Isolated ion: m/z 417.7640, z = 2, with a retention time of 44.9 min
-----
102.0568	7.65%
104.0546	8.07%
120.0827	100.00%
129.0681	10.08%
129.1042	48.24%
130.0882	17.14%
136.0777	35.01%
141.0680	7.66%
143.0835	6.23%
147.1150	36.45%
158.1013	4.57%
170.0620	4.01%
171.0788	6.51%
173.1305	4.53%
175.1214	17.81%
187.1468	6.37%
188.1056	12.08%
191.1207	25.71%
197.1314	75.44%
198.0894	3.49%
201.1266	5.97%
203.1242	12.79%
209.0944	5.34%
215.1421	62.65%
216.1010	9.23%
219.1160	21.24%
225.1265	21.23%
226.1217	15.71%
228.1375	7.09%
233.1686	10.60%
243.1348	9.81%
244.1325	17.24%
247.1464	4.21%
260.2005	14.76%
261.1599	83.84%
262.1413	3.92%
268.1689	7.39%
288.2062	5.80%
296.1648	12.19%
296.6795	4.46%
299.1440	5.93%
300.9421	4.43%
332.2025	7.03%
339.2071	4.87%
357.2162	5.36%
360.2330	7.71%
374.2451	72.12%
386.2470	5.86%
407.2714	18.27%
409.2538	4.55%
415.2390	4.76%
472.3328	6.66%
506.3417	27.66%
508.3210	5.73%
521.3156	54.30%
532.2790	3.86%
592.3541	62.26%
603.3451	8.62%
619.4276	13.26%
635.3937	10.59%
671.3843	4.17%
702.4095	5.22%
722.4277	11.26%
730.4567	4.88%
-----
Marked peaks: 120.0827 imm F, 129.1042 y1-H2O, 130.0882 y1-NH3, 147.1150 y1, 188.1056 a2, 198.0894 b2-H2O, 216.1010 b2, 260.2005 y2, 360.2330 int. IVF, 407.2714 y3, 409.2538 precursor-NH3 2+, 506.3417 y4, 619.4276 y5, 671.3843 b6-NH3
Best hit: NTIVFIK, 0.99
Theoretical neutral mass: 833.5011 Da
Share of listed intensity explained: 28%
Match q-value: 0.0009
Measured neutral mass: 833.513 Da

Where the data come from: Recorded for this sample: material: bacterial cells; medium: meat simulation medium; time: exponential growth phase. Proteins were proteolysed with trypsin. Instrument: Q Exactive HF-X (fragmentation by HCD).